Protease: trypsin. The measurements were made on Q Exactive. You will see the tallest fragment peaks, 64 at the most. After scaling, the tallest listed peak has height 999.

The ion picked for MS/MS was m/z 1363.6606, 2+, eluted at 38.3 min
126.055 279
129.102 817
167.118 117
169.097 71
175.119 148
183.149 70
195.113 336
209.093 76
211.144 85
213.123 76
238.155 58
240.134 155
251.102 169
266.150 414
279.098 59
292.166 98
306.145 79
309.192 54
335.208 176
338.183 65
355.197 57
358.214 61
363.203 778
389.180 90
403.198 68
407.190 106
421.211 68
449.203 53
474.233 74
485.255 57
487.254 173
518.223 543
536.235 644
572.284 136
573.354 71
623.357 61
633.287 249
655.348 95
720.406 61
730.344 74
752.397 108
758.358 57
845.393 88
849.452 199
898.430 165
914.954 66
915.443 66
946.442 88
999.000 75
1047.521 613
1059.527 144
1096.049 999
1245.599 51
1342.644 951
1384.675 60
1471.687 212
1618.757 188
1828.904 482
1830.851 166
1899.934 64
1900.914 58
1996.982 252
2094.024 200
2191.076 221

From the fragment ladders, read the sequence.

Precursor m/z 1363.6606, charge 2+, neutral mass 2725.307 Da.

y-ion ladder, read starting at the C-terminus, from H2O plus a proton (19.018):
y1 175.119: +156.101 = R
y2 338.183: +163.064 = Y
y3 485.255: +147.072 = F
y4 572.284: +87.029 = S
y5 758.358: +186.074 = W
y6 845.393: +87.035 = S
y7 946.442: +101.049 = T
y8 1059.527: +113.085 = L/I
y? 1245.599: +186.072 = a gap, perhaps W, or A + D, or E + G
y? 1342.644: +97.045 = P
y? 1471.687: +129.043 = E
y? 1618.757: +147.070 = F
y? 1828.904: +210.147 = a gap, perhaps L/I + P
y? 1899.934: +71.030 = A
y? 1996.982: +97.048 = P
y? 2094.024: +97.042 = P
y? 2191.076: +97.052 = P
Step from the last y ion to MH+: 535.24 = a gap, not read here

b series (read from the N-terminus; start 1.007, a proton):
b2 279.098: +278.091 = a gap, perhaps D + Y, or F + M, or M + M(+15.99)
b3 407.190: +128.092 = K
b4 536.235: +129.045 = E
b5 633.287: +97.052 = P
b6 730.344: +97.057 = P
b8 898.430: +168.086 = a gap, perhaps A + P
b? 1384.675: +486.245 = a gap, not read here

These singly charged ions give only part of the sequence: [278.091 Da]KEPPPA[210.147 Da]FEP[186.072 Da]LTSWSFYR. Read L as L or I.

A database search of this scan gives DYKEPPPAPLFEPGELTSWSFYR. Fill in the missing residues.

DY weighs 278.090, for the gap of 278.091.
PL weighs 210.137, for the gap of 210.147.
GE weighs 186.064, for the gap of 186.072.
Total: 2725.306 Da calculated, 2725.307 Da from the precursor.

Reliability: 99%
Fragment ions: internal-PP-CO 167.118 | internal-PA 169.097 | y1 175.119 | internal-PL-CO 183.149 | internal-PP 195.113 | internal-PL 211.144 | a2 251.102 | internal-PPA 266.150 | b2 279.098 | internal-YK 292.166 | y2 338.183 | internal-KEP 355.197 | internal-PLF 358.214 | internal-PPPA 363.203 | b3-H2O 389.180 | internal-YKE-H2O 403.198 | b3 407.190 | internal-YKE 421.211 | y3 485.255 | internal-PLFE 487.254 | b4-H2O 518.223 | b4 536.235 | y4 572.284 | internal-PPAPLF 623.357 | b5 633.287 | internal-PAPLFE 655.348 | b6 730.344 | y5 758.358 | y6 845.393 | b8 898.430 | y15++ 914.954 | y7 946.442 | y17++ 999.000 | y18++ 1047.521 | y8 1059.527 | y19++ 1096.049 | y10 1245.599 | y11 1342.644 | b12 1384.675 | y12 1471.687 | y13 1618.757 | y15 1828.904 | y16 1899.934 | y17 1996.982 | y18 2094.024 | y19 2191.076